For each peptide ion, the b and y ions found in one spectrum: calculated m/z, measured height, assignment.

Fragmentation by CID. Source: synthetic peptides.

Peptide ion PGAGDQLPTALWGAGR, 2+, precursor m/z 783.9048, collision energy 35
(226.119) 1 "b3"
(232.140) 1 "y2"
(283.140) 2 "b4"
(303.178) 1 "y3"
(360.199) 6 "y4"
(398.167) 25 "b5"
(416.227) 1 "y8++"
(526.226) 4 "b6"
(546.278) 12 "y5"
(585.325) 1 "y11++"
(639.310) 19 "b7"
(642.838) 1 "y12++"
(659.362) 9 "y6"
(671.349) 2 "y13++"
(706.868) 1 "y14++"
(730.399) 4 "y7"
(735.378) 1 "y15++"
(736.362) 2 "b8"
(831.447) 4 "y8"
(837.410) 2 "b9"
(908.447) 3 "b10"
(928.500) 100 "y9"
(1021.531) 6 "b11"
(1041.584) 17 "y10"
(1169.643) 28 "y11"
(1207.611) 4 "b12"
(1264.632) 1 "b13"
(1284.670) 2 "y12"
(1335.669) 1 "b14"
(1341.691) 3 "y13"
(1392.691) 1 "b15"
(1412.728) 1 "y14"
(1469.750) 1 "y15"

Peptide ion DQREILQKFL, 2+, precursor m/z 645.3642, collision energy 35
(244.093) 1 "b2"
(279.170) 11 "y2"
(321.664) 1 "b5++"
(378.206) 1 "b6++"
(381.250) 1 "y6++"
(400.194) 2 "b3"
(407.265) 10 "y3"
(442.235) 1 "b7++"
(506.283) 3 "b8++"
(523.821) 4 "y8++"
(529.237) 7 "b4"
(535.324) 5 "y4"
(579.817) 100 "b9++"
(587.851) 97 "y9++"
(648.408) 1 "y5"
(755.405) 24 "b6"
(761.492) 2 "y6"
(883.463) 48 "b7"
(890.535) 1 "y7"
(1011.558) 26 "b8"
(1046.636) 1 "y8"
(1158.627) 1 "b9"

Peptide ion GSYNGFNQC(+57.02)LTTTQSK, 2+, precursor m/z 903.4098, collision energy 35
(362.203) 9 "y3"
(422.167) 4 "b4"
(463.251) 31 "y4"
(479.188) 3 "b5"
(533.763) 1 "y9++"
(564.299) 57 "y5"
(626.257) 6 "b6"
(664.319) 1 "y11++"
(665.346) 100 "y6"
(692.830) 5 "y12++"
(740.300) 14 "b7"
(749.851) 33 "y13++"
(778.430) 41 "y7"
(831.383) 29 "y14++"
(868.358) 21 "b8"
(938.461) 73 "y8"
(1028.389) 8 "b9"
(1066.520) 47 "y9"
(1141.473) 18 "b10"
(1180.563) 96 "y10"
(1242.521) 19 "b11"
(1327.631) 28 "y11"
(1343.568) 18 "b12"
(1384.653) 52 "y12"
(1444.616) 6 "b13"
(1498.695) 7 "y13"
(1572.675) 15 "b14"
(1659.707) 4 "b15"

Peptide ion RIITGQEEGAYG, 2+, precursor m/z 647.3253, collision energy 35
(239.103) 16 "y2"
(270.192) 1 "b2"
(310.140) 1 "y3"
(367.161) 2 "y4"
(383.277) 9 "b3"
(464.248) 1 "b8++"
(484.324) 4 "b4"
(492.759) 4 "b9++"
(496.204) 4 "y5"
(528.278) 39 "b10++"
(541.346) 1 "b5"
(609.809) 100 "b11++"
(625.246) 4 "y6"
(669.404) 5 "b6"
(753.305) 1 "y7"
(798.447) 7 "b7"
(810.326) 2 "y8"
(911.374) 10 "y9"
(927.489) 9 "b8"
(984.511) 4 "b9"
(1024.458) 2 "y10"
(1055.548) 73 "b10"

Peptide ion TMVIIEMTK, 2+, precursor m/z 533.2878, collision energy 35
(233.095) 36 "b2"
(248.160) 2 "y2"
(254.625) 1 "y4++"
(311.167) 1 "y5++"
(332.164) 20 "b3"
(379.201) 5 "y3"
(417.244) 8 "y7++"
(445.248) 12 "b4"
(482.764) 5 "y8++"
(508.244) 13 "y4"
(558.332) 6 "b5"
(621.328) 26 "y5"
(687.375) 4 "b6"
(734.412) 47 "y6"
(818.415) 2 "b7"
(833.480) 100 "y7"
(919.463) 6 "b8"
(964.521) 1 "y8"

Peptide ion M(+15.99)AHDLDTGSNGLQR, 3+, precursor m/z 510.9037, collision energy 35
(175.119) 22 "y1"
(219.080) 1 "b2"
(236.086) 1 "b4++"
(237.145) 1 "y4++"
(292.628) 1 "b5++"
(294.167) 17 "y5++"
(303.178) 40 "y2"
(337.683) 21 "y6++"
(350.142) 10 "b6++"
(356.139) 1 "b3"
(366.193) 17 "y7++"
(400.666) 31 "b7++"
(416.262) 52 "y3"
(416.717) 52 "y8++"
(429.177) 32 "b8++"
(471.166) 3 "b4"
(472.693) 51 "b9++"
(473.283) 100 "y4"
(474.231) 16 "y9++"
(529.714) 45 "b10++"
(530.773) 4 "y10++"
(558.225) 37 "b11++"
(584.250) 8 "b5"
(587.326) 41 "y5"
(588.286) 11 "y11++"
(614.767) 42 "b12++"
(656.816) 5 "y12++"
(674.358) 21 "y6"
(678.796) 54 "b13++"
(692.334) 1 "y13++"
(699.277) 36 "b6"
(731.379) 13 "y7"
(800.324) 26 "b7"
(832.427) 5 "y8"
(857.346) 17 "b8"
(944.378) 10 "b9"
(947.454) 1 "y9"
(1058.421) 1 "b10"
(1115.442) 2 "b11"